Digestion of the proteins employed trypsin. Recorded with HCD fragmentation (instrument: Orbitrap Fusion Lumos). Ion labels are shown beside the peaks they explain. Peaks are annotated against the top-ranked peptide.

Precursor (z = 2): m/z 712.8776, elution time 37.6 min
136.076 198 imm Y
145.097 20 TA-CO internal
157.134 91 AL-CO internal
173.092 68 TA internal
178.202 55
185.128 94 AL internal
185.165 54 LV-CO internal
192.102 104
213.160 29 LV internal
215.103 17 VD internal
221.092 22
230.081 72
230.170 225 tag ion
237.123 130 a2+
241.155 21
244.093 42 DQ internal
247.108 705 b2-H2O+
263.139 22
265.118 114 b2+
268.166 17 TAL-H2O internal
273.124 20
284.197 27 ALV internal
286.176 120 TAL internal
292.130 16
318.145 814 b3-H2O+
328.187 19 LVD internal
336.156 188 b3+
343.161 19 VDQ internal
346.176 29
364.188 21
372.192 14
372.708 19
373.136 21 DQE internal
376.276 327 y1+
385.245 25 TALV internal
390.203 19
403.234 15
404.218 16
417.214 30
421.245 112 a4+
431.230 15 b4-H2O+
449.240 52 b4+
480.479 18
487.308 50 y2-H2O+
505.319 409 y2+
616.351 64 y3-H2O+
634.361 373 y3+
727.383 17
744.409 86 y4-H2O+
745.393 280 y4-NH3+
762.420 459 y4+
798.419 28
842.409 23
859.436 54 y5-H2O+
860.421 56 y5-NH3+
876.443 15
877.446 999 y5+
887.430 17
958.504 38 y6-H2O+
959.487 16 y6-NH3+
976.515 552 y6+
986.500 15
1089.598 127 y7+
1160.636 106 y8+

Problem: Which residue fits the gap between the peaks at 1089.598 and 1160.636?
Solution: The spacing of 71.038 matches alanine (A), whose residue mass is 71.037.

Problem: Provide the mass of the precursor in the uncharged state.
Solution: Multiplying (m/z − 1.00728) by 2 gives a neutral mass of 1423.741 Da.

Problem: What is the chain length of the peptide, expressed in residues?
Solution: Length: 10 residues.

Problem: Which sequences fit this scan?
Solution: {"YTALVDQEEK(+229.16)": "99%"}

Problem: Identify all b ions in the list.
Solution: b2, b3 and b4.